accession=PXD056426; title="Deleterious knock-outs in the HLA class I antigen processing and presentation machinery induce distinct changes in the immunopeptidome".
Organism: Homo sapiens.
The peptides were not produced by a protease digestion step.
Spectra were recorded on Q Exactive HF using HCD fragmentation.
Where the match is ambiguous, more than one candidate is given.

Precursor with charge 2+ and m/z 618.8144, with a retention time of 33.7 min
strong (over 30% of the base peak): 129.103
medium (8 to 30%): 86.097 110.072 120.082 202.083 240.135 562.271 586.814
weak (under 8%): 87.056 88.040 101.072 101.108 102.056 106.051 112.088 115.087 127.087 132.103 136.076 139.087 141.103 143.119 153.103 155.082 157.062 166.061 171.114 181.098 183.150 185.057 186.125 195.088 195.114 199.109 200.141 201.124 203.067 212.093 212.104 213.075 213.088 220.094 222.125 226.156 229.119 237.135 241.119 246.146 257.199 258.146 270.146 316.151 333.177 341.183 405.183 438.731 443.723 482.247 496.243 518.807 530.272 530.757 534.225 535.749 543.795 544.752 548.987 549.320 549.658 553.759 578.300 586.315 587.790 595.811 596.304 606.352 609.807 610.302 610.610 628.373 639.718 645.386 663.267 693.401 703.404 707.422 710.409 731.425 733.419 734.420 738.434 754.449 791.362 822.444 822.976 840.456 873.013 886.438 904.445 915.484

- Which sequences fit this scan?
  KEM[+15.9949]EEKISNL
Est. probability: 0.99

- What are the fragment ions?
  y1+	132.103
y2+	246.146
y3+	333.177
y6+	703.404
b2+	258.146
b3+	405.183
b4+	534.225
b5+	663.267
b6+	791.362
b7+	904.445
b8++	496.243
y2-NH3+	229.119
y3-NH3+	316.151
y8-CH4SO+	915.484
b2-H2O+	240.135
b2-NH3+	241.119
b3-CH4SO+	341.183
b7-H2O+	886.438
b7-H2O++	443.723
b9-NH3++	544.752
a1+	101.108
precursor-CH4SO++	586.814
precursor-H2O++	609.807
precursor-NH3++	610.302
L/I immonium	86.097
N immonium	87.056
E immonium	102.056

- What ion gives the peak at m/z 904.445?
  The annotation at m/z 904.445 is b7+, which stands for the first 7 residues (KEMEEKI), charge 1+.

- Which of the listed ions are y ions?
  y1, y2, y3 and y6.

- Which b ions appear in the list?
  b2, b3, b4, b5, b6, b7 and b8.

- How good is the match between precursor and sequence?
  The computed m/z is 618.8107; the error is therefore +6.1 ppm.